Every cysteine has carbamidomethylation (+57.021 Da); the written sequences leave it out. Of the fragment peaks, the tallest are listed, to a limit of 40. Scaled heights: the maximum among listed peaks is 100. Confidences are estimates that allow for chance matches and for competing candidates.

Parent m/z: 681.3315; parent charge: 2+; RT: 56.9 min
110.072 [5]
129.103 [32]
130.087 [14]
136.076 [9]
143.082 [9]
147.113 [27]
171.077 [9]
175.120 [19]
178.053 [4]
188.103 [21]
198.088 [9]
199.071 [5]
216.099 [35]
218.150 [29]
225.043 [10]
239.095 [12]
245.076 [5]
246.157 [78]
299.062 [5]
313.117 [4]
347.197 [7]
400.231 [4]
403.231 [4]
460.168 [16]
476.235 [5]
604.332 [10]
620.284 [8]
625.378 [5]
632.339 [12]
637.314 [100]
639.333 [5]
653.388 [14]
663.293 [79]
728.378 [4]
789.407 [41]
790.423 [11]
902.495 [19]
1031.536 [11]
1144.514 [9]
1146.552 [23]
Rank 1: NTDELGQKEEAK
Match confidence: 99%
Formula: C55H92N16O24
Calculated monoisotopic mass: 1360.6470 Da
Share of listed intensity explained: 39%
Bonds covered: 8 of 11
Measured neutral mass: 1360.648 Da
What each peak is:
110.072 [5] [none]
129.103 [32] [y1-H2O]
130.087 [14] [y1-NH3]
136.076 [9] [none]
143.082 [9] [none]
147.113 [27] [y1]
171.077 [9] [none]
175.120 [19] [none]
178.053 [4] [none]
188.103 [21] [a2]
198.088 [9] [b2-H2O]
199.071 [5] [b2-NH3]
216.099 [35] [b2]
218.150 [29] [y2]
225.043 [10] [none]
239.095 [12] [none]
245.076 [5] [none]
246.157 [78] [none]
299.062 [5] [none]
313.117 [4] [b3-H2O]
347.197 [7] [none]
400.231 [4] [none]
403.231 [4] [none]
460.168 [16] [b4]
476.235 [5] [y4]
604.332 [10] [y5]
620.284 [8] [none]
625.378 [5] [none]
632.339 [12] [none]
637.314 [100] [none]
639.333 [5] [none]
653.388 [14] [none]
663.293 [79] [none]
728.378 [4] [none]
789.407 [41] [y7]
790.423 [11] [none]
902.495 [19] [y8]
1031.536 [11] [y9]
1144.514 [9] [b10]
1146.552 [23] [none]

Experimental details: Species of origin: Homo sapiens. Experimental condition: strain: HEK293T; material: cells; method: Q Exactive, data-dependent MS/MS. Spectra were acquired by HCD fragmentation.